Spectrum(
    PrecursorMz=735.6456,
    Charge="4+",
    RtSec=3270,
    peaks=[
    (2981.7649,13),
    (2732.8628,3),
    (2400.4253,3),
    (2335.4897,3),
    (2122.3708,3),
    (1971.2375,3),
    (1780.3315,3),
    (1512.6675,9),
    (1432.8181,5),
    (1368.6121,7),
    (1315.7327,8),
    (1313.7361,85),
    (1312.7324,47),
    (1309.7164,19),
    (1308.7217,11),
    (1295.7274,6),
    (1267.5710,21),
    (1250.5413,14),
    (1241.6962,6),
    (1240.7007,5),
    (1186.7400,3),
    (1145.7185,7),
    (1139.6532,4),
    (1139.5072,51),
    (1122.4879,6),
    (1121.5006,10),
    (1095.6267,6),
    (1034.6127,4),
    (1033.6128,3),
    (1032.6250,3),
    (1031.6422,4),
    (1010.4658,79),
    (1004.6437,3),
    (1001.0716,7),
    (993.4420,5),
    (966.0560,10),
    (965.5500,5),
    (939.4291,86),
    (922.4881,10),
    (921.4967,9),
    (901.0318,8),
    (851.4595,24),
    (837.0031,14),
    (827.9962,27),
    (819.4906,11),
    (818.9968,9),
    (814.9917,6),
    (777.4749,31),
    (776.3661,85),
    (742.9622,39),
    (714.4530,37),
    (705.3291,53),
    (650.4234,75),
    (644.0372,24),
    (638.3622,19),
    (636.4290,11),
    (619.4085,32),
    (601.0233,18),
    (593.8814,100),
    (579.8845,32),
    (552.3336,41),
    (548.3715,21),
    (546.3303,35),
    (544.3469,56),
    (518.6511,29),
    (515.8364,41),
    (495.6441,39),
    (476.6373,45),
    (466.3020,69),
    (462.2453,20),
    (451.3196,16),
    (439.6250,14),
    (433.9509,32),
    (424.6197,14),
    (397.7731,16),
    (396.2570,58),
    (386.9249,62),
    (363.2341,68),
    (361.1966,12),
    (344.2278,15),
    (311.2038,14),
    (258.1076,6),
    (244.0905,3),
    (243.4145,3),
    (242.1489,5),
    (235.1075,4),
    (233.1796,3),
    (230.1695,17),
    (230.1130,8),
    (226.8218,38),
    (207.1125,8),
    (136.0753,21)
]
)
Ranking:
#1 [+304.2071]-GK[+304.2071]HVGVLQGSTQEAYANETWR [near certain, 99%]
Elemental formula: C117[13C]14H205N33[15N]4O39; Theoretical neutral mass: 2938.5546 Da; Precursor mass error: -0.5 ppm; Share of listed intensity explained: 66%; Bonds covered: 18 of 20; Precursor neutral mass: 2938.553 Da
Interpreted peaks: imm(Y) = 136.08, int(AY-CO) = 207.11, int(TQ) = 230.11, int(AY) = 235.11, int(LQ) = 242.15, int(NE) = 244.09, int(QE) = 258.11, b3³⁺ = 311.20, b4³⁺ = 344.23, y2 = 361.20, b5³⁺ = 363.23, b6³⁺ = 396.26, b2²⁺ = 397.77, b7³⁺ = 433.95, y3 = 462.25, b3²⁺ = 466.30, b8³⁺ = 476.64, b9³⁺ = 495.64, b4²⁺ = 515.84, b5²⁺ = 544.35, b6²⁺ = 593.88, b12³⁺ = 601.02, b13³⁺ = 644.04, b7²⁺ = 650.42, y5 = 705.33, b8²⁺ = 714.45, b9²⁺ = 742.96, y6 = 776.37, b10-H2O²⁺ = 777.47, b11-H2O²⁺ = 828.00, b11²⁺ = 837.00, b12²⁺ = 901.03, b20³⁺ = 922.49, y7 = 939.43, b13²⁺ = 965.55, b13²⁺ M+1 = 966.06, y8-NH3 = 993.44, b14²⁺ = 1001.07, y8 = 1010.47, y9-H2O = 1121.50, y9-NH3 = 1122.49, y9 = 1139.51, y10-NH3 = 1250.54, y10 = 1267.57, y11 = 1368.61, y13 = 1512.67

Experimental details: Proteins were subjected to digestion with trypsin. The experiment used Orbitrap Fusion Lumos as its mass spectrometer.